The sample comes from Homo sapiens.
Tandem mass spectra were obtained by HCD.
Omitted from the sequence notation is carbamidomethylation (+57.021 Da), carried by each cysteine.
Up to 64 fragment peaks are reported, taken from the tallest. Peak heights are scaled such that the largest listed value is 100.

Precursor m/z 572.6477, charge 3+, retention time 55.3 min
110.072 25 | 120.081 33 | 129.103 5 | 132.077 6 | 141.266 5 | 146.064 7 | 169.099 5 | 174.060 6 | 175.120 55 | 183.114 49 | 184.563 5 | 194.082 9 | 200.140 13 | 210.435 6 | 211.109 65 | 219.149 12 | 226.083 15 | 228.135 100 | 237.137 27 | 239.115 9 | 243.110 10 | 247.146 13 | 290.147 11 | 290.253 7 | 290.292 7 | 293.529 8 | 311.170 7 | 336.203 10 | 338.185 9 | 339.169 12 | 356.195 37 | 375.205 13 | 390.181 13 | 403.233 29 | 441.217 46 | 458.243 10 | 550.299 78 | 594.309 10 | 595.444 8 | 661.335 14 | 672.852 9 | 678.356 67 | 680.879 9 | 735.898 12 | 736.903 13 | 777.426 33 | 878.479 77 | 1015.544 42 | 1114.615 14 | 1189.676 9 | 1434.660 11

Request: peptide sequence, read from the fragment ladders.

With m/z 572.6477 and charge 3+, the precursor has a neutral mass of 1714.921 Da.

Take water plus a proton (19.018) as the start and read the y series from the C-terminus:
y1 175.120: +156.102 = R
y2 290.147: +115.027 = a gap consistent with D
y3 403.233: +113.086 = L/I
y4 550.299: +147.066 = F
y5 678.356: +128.057 = Q
y6 777.426: +99.070 = V
y7 878.479: +101.053 = T
y8 1015.544: +137.065 = H
y9 1114.615: +99.071 = V
Final y -> MH+: 601.31 = an unresolved gap

b ions: N-terminus first, starting mass one proton (1.007):
b2 228.135: +227.128 = tentatively A + R, or L/I + N, or Q + V, order unknown
b3 356.195: +128.060 = Q

From b 356.195, y 1114.615 and the neutral mass: 246.13 = tentatively F + V, order unknown

Partial sequence: <gap 227.128>Q<gap 246.13>VHTVQFL<gap 115.027>R. I and L are not distinguished.

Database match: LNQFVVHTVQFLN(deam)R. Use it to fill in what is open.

227.128 = LN (calculated 227.127)
246.13 = FV (calculated 246.137)
115.027 = N(deam) (calculated 115.027)
Total: 1714.915 Da calculated, 1714.921 Da from the precursor.

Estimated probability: 0.99
Fragment annotation:
m/z 228.135: b2
m/z 550.299: y4
m/z 878.479: y7
m/z 678.356: y5
m/z 211.109: b2-17
m/z 175.120: y1
m/z 1015.544: y8
m/z 356.195: b3
m/z 777.426: y6
m/z 120.081: imm F
m/z 403.233: y3
m/z 237.137: internal VH
m/z 110.072: imm H
m/z 1114.615: y9
m/z 661.335: y5-17
m/z 390.181: internal NQF
m/z 375.205: internal QFV
m/z 200.140: a2
m/z 247.146: internal FV
m/z 735.898: y12-18^2
m/z 339.169: b3-17
m/z 219.149: internal FV-28
m/z 290.147: y2
m/z 243.110: internal NQ
m/z 336.203: internal VVH
m/z 338.185: b3-18
m/z 680.879: y11^2
m/z 239.115: internal HT